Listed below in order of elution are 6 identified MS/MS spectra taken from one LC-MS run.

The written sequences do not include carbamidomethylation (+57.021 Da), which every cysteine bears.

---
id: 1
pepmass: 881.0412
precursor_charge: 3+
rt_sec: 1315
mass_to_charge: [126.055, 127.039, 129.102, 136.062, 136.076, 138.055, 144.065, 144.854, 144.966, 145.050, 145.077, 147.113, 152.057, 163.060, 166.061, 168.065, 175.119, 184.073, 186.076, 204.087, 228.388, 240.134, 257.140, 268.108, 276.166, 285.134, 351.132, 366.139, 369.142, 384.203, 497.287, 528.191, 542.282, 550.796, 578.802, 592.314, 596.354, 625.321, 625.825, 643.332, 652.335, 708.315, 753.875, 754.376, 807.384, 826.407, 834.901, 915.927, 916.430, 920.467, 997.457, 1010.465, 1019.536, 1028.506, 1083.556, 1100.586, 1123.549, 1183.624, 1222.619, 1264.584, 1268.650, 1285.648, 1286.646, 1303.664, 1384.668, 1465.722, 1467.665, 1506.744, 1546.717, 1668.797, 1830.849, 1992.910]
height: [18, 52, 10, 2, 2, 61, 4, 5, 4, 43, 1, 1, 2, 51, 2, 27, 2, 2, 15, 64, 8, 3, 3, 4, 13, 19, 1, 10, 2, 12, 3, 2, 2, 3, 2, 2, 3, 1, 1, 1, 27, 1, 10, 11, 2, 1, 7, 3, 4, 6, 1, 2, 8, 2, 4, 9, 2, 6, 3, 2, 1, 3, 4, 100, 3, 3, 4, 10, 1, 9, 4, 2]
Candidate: FHVLVN[+1540.5285]DTR, probability 90%
Chemical formula: C107H173N17O59; Precursor neutral mass: 2640.102 Da; Order not shown by the fragments: F1-H2, N6-D7
Fragment matches:
138.055  oxonium HexNAc fragment
144.065  oxonium HexNAc fragment
168.065  oxonium HexNAc-2H2O
175.119  y1
186.076  oxonium HexNAc-H2O
204.087  oxonium HexNAc
257.140  a2
276.166  y2
285.134  b2
366.139  oxonium HexHexNAc
384.203  b3
497.287  b4
528.191  oxonium Hex2HexNAc
550.796  Y0++
596.354  b5
652.335  Y1++
753.875  Y2++
754.376  Y2++ iso1
834.901  Y3++
915.927  Y4++
916.430  Y4++ iso1
1100.586  Y0
1303.664  Y1
1506.744  Y2
1668.797  Y3
1830.849  Y4
1992.910  Y5

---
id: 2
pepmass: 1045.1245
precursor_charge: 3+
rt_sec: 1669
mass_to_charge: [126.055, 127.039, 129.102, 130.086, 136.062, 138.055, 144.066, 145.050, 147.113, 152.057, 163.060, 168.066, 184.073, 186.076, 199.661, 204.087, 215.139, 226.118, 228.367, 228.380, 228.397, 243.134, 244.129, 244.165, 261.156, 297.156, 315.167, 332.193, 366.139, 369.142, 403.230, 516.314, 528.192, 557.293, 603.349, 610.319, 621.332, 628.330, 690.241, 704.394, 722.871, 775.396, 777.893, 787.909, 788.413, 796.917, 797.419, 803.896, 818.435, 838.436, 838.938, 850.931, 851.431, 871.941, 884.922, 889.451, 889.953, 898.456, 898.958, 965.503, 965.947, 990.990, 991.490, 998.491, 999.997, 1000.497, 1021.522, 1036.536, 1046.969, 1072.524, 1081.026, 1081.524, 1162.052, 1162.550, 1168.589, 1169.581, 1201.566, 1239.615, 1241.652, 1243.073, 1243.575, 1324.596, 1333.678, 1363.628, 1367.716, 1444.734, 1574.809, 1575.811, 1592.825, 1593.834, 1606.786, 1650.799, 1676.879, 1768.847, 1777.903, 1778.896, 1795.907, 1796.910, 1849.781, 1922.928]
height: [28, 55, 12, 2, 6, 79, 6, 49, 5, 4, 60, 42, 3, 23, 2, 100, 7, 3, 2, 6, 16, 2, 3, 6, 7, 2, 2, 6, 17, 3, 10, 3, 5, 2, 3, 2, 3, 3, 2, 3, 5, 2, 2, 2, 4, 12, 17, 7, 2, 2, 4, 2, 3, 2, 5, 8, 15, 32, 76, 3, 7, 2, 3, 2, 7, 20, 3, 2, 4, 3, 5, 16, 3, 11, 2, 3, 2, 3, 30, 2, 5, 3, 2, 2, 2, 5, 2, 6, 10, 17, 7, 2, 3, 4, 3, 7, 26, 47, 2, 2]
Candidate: EIADKAFN[+1540.5285]TSIAANK, probability 90%
Chemical formula: C127H209N21O69; Precursor neutral mass: 3132.352 Da; Order not shown by the fragments: E1-I2, A3-K5
Fragment matches:
129.102  y1-H2O
130.086  y1-NH3
138.055  oxonium HexNAc fragment
144.066  oxonium HexNAc fragment
147.113  y1
168.066  oxonium HexNAc-2H2O
186.076  oxonium HexNAc-H2O
204.087  oxonium HexNAc
215.139  a2
243.134  b2
244.129  y2-NH3
261.156  y2
315.167  y3-NH3
332.193  y3
366.139  oxonium HexHexNAc
403.230  y4
516.314  y5
528.192  oxonium Hex2HexNAc
557.293  b5
603.349  y6
610.319  b6-H2O
628.330  b6
704.394  y7
775.396  b7
796.917  Y0++
797.419  Y0++ iso1
818.435  y8
898.456  Y1++
965.503  y9
999.997  Y2++
1036.536  y10
1081.026  Y3++
1162.052  Y4++
1243.073  Y5++
1243.575  Y5++ iso1
1333.678  y13-NH3
1592.825  Y0
1593.834  Y0 iso1
1795.907  Y1
1796.910  Y1 iso1

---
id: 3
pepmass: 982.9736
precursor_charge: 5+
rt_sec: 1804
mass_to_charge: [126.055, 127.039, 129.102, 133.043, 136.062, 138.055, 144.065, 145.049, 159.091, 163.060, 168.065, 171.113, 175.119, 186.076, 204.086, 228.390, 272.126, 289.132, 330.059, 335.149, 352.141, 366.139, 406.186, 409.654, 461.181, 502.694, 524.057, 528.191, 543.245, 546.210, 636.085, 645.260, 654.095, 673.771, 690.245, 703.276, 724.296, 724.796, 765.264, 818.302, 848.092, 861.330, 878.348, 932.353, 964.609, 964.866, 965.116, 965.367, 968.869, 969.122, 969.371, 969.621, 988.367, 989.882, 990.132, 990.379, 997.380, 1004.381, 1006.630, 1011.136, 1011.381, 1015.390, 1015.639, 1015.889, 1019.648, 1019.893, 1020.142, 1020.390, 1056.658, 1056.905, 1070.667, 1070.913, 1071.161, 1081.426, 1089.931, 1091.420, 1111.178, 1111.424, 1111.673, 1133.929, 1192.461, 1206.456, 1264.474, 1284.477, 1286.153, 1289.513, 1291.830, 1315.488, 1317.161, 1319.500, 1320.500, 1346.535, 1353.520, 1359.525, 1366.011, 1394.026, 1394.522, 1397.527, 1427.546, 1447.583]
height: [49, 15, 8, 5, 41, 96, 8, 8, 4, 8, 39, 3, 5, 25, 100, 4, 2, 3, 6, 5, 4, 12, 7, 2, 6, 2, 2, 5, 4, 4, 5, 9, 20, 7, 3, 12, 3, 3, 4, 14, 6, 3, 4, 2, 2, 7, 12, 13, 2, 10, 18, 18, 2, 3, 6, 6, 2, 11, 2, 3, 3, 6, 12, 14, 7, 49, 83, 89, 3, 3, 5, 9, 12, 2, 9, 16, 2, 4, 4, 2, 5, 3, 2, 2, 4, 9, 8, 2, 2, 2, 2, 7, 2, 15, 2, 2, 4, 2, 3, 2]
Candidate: KCGDSGCLSNGTCCHPSCLGGCTGPTSWDCHACR plus an N-glycan near 1038 Da; its composition is open, probability 90%
Precursor neutral mass: 4909.832 Da
Fragment matches:
133.043  immonium C(cam)
138.055  oxonium HexNAc fragment
144.065  oxonium HexNAc fragment
159.091  immonium W
168.065  oxonium HexNAc-2H2O
171.113  internal-LG
175.119  y1
186.076  oxonium HexNAc-H2O
204.086  oxonium HexNAc
272.126  y4++
289.132  b2
335.149  y2
352.141  y5++
366.139  oxonium HexHexNAc
406.186  y3
409.654  y6++
461.181  b4
502.694  y7++
528.191  oxonium Hex2HexNAc
543.245  y4
546.210  y8++
645.260  y10++
673.771  y11++
703.276  y5
724.296  y12++
724.796  y12++ iso1
765.264  b7
818.302  y6
861.330  y15++
878.348  b8
968.869  Y0++++
1004.381  y7
1019.648  Y1++++
1081.426  y19-NH3++
1089.931  y19++
1091.420  y8
1192.461  y9
1289.513  y10
1346.535  y11
1397.527  b13
1447.583  y12

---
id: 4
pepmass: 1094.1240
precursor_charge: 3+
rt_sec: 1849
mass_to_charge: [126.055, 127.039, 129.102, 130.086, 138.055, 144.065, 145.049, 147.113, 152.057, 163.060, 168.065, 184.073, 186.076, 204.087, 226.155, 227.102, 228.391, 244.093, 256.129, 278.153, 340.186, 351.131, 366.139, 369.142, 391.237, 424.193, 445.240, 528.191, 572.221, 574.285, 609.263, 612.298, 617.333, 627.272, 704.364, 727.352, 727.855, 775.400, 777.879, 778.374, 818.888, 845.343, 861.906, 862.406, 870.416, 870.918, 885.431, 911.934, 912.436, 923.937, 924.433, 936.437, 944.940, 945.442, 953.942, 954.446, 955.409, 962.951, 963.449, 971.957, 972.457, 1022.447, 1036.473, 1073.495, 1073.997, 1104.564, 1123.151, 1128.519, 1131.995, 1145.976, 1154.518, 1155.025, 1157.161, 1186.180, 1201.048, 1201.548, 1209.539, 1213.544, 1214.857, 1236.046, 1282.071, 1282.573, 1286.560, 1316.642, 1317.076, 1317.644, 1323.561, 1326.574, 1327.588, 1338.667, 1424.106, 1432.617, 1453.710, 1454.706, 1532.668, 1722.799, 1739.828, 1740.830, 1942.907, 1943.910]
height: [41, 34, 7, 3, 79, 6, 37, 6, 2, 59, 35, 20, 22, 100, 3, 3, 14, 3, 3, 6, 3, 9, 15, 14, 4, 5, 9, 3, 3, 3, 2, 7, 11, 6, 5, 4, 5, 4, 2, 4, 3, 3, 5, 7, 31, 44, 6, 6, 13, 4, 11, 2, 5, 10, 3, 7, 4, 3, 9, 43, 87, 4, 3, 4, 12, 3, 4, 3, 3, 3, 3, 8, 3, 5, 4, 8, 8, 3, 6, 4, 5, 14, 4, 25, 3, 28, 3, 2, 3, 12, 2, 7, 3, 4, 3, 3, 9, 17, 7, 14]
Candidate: N[+1540.5285]ATHPDESLASPELMK, probability 90%
Chemical formula: C131H214N22O72S; Precursor neutral mass: 3279.350 Da; Order not shown by the fragments: N1-A2, P5-D6, E7-L9, P12-E13
Fragment matches:
129.102  y1-H2O
130.086  y1-NH3
138.055  oxonium HexNAc fragment
144.065  oxonium HexNAc fragment
147.113  y1
168.065  oxonium HexNAc-2H2O
186.076  oxonium HexNAc-H2O
204.087  oxonium HexNAc
256.129  internal-ASP
278.153  y2
340.186  internal-PEL
366.139  oxonium HexHexNAc
391.237  y3
424.193  b4
528.191  oxonium Hex2HexNAc
617.333  y5
704.364  y6
727.352  y13++
727.855  y13++ iso1
775.400  y7
777.879  y14++
778.374  y14++ iso1
870.416  Y0++
870.918  Y0++ iso1
971.957  Y1++
972.457  Y1++ iso1
1036.473  b10
1073.495  Y2++
1104.564  y10
1154.518  Y3++
1155.025  Y3++ iso1
1316.642  y12
1317.644  y12 iso1
1453.710  y13
1454.706  y13 iso1
1739.828  Y0
1740.830  Y0 iso1
1942.907  Y1
1943.910  Y1 iso1

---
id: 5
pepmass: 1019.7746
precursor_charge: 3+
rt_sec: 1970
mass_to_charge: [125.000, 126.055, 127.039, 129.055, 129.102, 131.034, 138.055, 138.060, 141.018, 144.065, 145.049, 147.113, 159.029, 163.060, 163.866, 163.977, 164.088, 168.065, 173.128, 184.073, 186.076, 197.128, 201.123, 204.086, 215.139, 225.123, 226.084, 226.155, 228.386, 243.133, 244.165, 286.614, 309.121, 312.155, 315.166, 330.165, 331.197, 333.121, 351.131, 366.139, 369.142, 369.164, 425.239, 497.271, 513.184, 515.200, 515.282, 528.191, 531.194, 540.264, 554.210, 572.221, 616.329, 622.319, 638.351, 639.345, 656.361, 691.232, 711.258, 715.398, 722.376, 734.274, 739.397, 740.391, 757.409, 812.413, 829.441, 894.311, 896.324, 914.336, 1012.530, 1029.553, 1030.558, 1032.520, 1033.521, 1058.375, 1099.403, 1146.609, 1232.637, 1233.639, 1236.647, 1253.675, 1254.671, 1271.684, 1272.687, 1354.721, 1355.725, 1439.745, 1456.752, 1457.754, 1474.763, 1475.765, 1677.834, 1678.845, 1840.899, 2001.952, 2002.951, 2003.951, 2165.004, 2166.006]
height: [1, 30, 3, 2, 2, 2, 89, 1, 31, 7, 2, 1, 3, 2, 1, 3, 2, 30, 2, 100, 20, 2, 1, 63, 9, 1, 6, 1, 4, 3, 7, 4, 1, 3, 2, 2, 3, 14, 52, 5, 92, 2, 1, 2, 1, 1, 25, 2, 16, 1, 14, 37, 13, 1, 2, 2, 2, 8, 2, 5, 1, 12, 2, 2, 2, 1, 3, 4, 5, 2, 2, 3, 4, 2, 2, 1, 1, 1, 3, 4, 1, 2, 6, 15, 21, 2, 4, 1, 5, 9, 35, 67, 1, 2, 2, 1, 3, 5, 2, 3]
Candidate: EISLN[+1784.6344]VTPSSPK at M+1, probability 90%
Chemical formula: C123H206N18O70; Precursor neutral mass: 3056.302 Da (M+1 peak); Order not shown by the fragments: E1-I2, P8-S9
Fragment matches:
129.102  y1-H2O
138.055  oxonium HexNAc fragment
144.065  oxonium HexNAc fragment
147.113  y1
168.065  oxonium HexNAc-2H2O
186.076  oxonium HexNAc-H2O
204.086  oxonium HexNAc
215.139  a2
225.123  b2-H2O
226.155  y2-H2O
243.133  b2
244.165  y2
312.155  b3-H2O
315.166  internal-SLN
330.165  b3
331.197  y3
366.139  oxonium HexHexNAc
425.239  b4-H2O
497.271  y5-H2O
515.282  y5
528.191  oxonium Hex2HexNAc
540.264  b5-NH3
616.329  y6
638.351  b6-H2O
656.361  b6
715.398  y7
739.397  b7-H2O
757.409  b7
812.413  y8-NH3
829.441  y8
1012.530  y10-NH3
1029.553  y10
1030.558  y10 iso1
1271.684  Y0
1272.687  Y0 iso1
1474.763  Y1
1475.765  Y1 iso1
1677.834  Y2
1678.845  Y2 iso1
2001.952  Y4
2002.951  Y4 iso1
2003.951  Y4 iso2

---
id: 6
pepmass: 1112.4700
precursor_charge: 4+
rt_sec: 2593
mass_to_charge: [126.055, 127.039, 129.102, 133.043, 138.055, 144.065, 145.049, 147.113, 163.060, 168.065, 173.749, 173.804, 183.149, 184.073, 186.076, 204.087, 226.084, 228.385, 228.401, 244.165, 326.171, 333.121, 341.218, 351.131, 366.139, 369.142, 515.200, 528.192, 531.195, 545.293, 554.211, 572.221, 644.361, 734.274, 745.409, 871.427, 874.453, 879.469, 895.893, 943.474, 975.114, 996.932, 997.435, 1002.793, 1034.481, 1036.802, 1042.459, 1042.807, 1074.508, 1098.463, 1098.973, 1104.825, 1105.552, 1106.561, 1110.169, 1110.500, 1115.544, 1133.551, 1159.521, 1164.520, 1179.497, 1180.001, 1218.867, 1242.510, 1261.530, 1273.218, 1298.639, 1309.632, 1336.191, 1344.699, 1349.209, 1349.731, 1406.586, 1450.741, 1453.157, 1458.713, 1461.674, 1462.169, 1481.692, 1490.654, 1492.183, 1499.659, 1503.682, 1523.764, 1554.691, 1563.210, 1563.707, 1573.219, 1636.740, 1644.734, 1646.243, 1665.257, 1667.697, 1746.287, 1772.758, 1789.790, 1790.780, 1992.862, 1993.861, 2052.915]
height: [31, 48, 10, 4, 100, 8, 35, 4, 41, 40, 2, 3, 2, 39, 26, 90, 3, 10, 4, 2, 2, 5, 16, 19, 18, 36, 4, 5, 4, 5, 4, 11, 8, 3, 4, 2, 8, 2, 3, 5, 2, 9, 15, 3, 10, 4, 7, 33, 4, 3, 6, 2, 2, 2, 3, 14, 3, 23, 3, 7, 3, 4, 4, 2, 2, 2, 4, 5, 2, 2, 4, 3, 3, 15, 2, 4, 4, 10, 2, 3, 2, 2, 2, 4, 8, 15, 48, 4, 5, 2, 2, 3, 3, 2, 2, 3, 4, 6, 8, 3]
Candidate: KTLSDVTECVPIDNFGCDGHENSTVK with an N-glycan of about 1525 Da, composition not settled, probability 90%
Precursor neutral mass: 4445.851 Da
Fragment matches:
129.102  y1-H2O
133.043  immonium C(cam)
138.055  oxonium HexNAc fragment
144.065  oxonium HexNAc fragment
147.113  y1
168.065  oxonium HexNAc-2H2O
186.076  oxonium HexNAc-H2O
204.087  oxonium HexNAc
326.171  internal-PID
366.139  oxonium HexHexNAc
528.192  oxonium Hex2HexNAc
545.293  b5
644.361  b6
745.409  b7
871.427  y8
874.453  b8
1034.481  b9
1105.552  a10
1106.561  a10 iso1
1110.169  Y2+++
1115.544  b10-H2O
1133.551  b10
1179.497  b21-NH3++
1180.001  b21-NH3++ iso1
1458.713  b13
1461.674  Y0++
1462.169  Y0++ iso1
1563.210  Y1++
1563.707  Y1++ iso1
1772.758  y16-NH3
1789.790  y16
1790.780  y16 iso1

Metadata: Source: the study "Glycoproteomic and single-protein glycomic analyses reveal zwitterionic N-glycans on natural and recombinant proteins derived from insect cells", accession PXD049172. Organisms in this study: Spodoptera frugiperda and Trichoplusia ni. Qualitative glycoproteomic survey of the native N-glycoproteome of insect cell lines used for recombinant protein production, looking for non-human glycan features such as phosphorylcholine and glucuronic acid. Whole-cell tryptic digests were enriched for glycopeptides by ion-pairing HILIC, and individual fractions were analysed by LC-MS/MS. These runs are fractions of a single pooled Sf9 sample. Sample conditions: strain: Sf9; material: whole cell lysate; medium: IPL-41 medium without additives; time: 4 days; extract: tryptic glycopeptides, IP-HILIC enriched; fraction: IP-HILIC fraction 35. Cleavage enzyme: trypsin. The measurements were made on Orbitrap Exploris 480.